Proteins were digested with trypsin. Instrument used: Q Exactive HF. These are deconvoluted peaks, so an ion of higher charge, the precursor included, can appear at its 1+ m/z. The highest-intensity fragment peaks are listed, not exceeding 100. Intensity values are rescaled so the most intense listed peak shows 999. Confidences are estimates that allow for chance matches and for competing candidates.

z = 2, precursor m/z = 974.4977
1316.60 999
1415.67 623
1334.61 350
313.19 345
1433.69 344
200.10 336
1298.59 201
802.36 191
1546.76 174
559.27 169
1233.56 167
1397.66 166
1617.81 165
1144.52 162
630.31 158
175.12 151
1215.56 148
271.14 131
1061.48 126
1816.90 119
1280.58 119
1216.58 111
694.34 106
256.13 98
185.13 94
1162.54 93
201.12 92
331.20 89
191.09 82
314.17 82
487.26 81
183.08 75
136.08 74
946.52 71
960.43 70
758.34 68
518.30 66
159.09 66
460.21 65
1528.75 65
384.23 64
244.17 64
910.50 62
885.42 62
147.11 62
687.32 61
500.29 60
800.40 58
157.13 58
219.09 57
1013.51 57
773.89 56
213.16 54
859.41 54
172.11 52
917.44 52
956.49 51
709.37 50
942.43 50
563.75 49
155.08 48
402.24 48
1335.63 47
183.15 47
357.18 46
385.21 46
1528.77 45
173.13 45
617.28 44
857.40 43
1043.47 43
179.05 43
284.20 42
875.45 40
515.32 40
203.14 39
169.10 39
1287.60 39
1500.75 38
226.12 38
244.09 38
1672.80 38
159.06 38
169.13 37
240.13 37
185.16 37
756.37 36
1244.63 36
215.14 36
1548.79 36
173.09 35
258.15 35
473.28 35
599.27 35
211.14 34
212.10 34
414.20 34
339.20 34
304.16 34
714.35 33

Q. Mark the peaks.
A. int. TA-H2O at 155.08, int. AQ-CO at 172.11, int. TA at 173.09, int. TV-CO at 173.13, y2-H2O+ at 185.13, int. VL-CO at 185.16, int. AQ at 200.10, int. TV at 201.12, y2+ at 203.14, int. VL at 213.16, int. AGD at 244.09, int. AQA at 271.14, int. VLA at 284.20, y3-H2O+ at 313.19, y3-NH3+ at 314.17, y3+ at 331.20, y4-H2O+ at 384.23, y4-NH3+ at 385.21, y4+ at 402.24, b4+ at 460.21, y5+ at 515.32, b5+ at 559.27, b13++ at 617.28, b6+ at 630.31, b16++ at 773.89, b17-H2O++ at 800.40, b8+ at 802.36, b10-H2O+ at 942.43, b10+ at 960.43, b11-H2O+ at 1043.47, b11+ at 1061.48, b12-H2O+ at 1144.52, b12+ at 1162.54, b13-H2O+ at 1215.56, b13+ at 1233.56, y13-NH3+ at 1244.63, b14-H2O+ at 1316.60, b14+ at 1334.61, b15-H2O+ at 1415.67, b15+ at 1433.69, b16-H2O+ at 1528.75, b16+ at 1546.76, b17+ at 1617.81, b19+ at 1816.90

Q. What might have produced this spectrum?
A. KTDDVAGDGTTTATVLAQAL (confidence 99%)

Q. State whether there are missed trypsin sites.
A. The enzyme failed to cut after K1, giving a count of 1.

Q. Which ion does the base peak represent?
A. m/z 1316.60 is b14-H2O+: the first 14 residues (KTDDVAGDGTTTAT), charge 1+ after loss of water.